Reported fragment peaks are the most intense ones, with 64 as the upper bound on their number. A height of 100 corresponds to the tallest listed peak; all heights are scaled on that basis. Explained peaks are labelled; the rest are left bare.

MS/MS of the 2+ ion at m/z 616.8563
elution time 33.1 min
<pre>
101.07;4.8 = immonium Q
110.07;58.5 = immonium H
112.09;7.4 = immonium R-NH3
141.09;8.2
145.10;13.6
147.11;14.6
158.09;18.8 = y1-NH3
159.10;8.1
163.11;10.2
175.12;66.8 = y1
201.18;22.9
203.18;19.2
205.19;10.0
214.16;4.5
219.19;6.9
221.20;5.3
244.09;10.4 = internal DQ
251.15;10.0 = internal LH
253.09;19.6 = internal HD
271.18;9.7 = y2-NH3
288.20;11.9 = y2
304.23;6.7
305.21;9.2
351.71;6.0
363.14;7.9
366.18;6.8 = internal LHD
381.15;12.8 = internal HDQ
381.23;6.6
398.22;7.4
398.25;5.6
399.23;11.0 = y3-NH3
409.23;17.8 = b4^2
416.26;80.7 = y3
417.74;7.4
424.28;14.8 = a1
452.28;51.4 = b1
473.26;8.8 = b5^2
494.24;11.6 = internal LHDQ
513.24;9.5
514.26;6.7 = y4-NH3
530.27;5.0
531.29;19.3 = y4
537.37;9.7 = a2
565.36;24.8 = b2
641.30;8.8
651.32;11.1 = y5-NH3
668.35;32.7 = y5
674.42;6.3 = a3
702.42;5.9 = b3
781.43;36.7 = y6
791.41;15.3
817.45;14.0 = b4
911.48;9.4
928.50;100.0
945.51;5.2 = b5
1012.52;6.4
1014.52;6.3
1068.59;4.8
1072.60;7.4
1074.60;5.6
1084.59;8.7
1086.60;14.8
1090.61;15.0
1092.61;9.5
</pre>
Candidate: (+304.21)-FLHDQLR
Match confidence: 0.99
Also possible: none
Theoretical neutral mass: 1231.6980 Da
Mass error: +0.0 ppm
Cleavages seen: 6 of 6
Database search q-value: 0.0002
Order not shown by the fragments: none

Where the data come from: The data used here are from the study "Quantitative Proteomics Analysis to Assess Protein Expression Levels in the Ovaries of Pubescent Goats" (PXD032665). organism=Capra hircus. Digest: trypsin. The experiment used Q Exactive HF as its mass spectrometer.